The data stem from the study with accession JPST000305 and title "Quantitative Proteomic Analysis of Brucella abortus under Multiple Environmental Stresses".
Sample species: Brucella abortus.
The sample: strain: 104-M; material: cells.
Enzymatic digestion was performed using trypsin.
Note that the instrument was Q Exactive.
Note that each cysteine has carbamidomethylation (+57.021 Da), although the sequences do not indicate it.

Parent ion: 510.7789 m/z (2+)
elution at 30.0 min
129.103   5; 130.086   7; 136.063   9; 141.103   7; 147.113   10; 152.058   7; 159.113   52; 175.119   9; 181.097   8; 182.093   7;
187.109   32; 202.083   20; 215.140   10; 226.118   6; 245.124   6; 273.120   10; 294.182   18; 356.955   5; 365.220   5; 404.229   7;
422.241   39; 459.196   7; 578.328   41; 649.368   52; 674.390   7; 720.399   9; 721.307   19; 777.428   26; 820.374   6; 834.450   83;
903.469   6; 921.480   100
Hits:
1. VSGGAAGVGAFK, 0.99
Calculated mass: 1019.5400 Da | Bonds covered: 10 of 11 | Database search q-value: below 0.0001 | From protein: Dihydrodipicolinate synthase family protein (BruAb2_0795, Q577J6) | Neutral mass: 1019.543 Da | Order not fixed by the main ion series: G7-V8
Assignments:
129.103	y(1)-H2O+
130.086	y(1)-NH3+
147.113	y(1)+
159.113	a(2)+
187.109	b(2)+
202.083	internal-SGG
226.118	b(3)-H2O+
273.120	internal-SGGA
294.182	y(2)+
365.220	y(3)+
404.229	y(4)-H2O+
422.241	y(4)+
578.328	y(6)+
649.368	y(7)+
720.399	y(8)+
777.428	y(9)+
834.450	y(10)+
903.469	y(11)-H2O+
921.480	y(11)+